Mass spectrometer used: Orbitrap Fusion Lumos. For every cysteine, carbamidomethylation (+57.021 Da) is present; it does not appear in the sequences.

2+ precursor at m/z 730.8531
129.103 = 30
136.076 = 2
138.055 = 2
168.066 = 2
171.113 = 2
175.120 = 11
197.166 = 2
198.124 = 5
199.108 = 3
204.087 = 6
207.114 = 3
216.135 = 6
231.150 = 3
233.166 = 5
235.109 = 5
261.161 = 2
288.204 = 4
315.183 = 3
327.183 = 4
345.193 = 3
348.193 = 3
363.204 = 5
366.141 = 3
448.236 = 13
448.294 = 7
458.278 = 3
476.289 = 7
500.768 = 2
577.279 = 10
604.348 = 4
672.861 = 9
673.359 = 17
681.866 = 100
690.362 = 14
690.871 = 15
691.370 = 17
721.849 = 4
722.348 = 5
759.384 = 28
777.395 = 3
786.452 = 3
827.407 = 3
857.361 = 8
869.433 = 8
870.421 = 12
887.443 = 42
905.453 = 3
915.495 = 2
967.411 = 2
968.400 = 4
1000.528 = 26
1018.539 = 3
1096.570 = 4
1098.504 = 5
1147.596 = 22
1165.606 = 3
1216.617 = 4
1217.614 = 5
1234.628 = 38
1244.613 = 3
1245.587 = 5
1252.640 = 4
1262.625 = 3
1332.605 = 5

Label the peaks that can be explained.
175.120 is y1; 288.204 is y2; 448.236 is y3; 577.279 is y4; 690.362 is y5; 857.361 is y6; 1098.504 is y8; 1332.605 is y10; 216.135 is b2; 363.204 is b3; 476.289 is b4; 604.348 is b5; 759.384 is y6-H3PO4; 887.443 is y7-H3PO4; 967.411 is y7-H2O; 968.400 is y7-NH3; 1000.528 is y8-H3PO4; 500.768 is y8-H3PO4 2+; 1147.596 is y9-H3PO4; 1234.628 is y10-H3PO4; 198.124 is b2-H2O; 199.108 is b2-NH3; 345.193 is b3-H2O; 458.278 is b4-H2O; 786.452 is b7-H3PO4; 915.495 is b8-H3PO4; 448.294 is a4; 681.866 is precursor-H3PO4 2+; 721.849 is precursor-H2O 2+; 722.348 is precursor-NH3 2+; 207.114 is internal SF-CO; 233.166 is internal FL-CO; 235.109 is internal SF; 261.161 is internal FL; 348.193 is internal SFL

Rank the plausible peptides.
KSFLQS[+79.9663]LECLR
Probability correct: 0.99

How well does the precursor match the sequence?
Referenced to the computed m/z of 730.8520, the error is +1.5 ppm.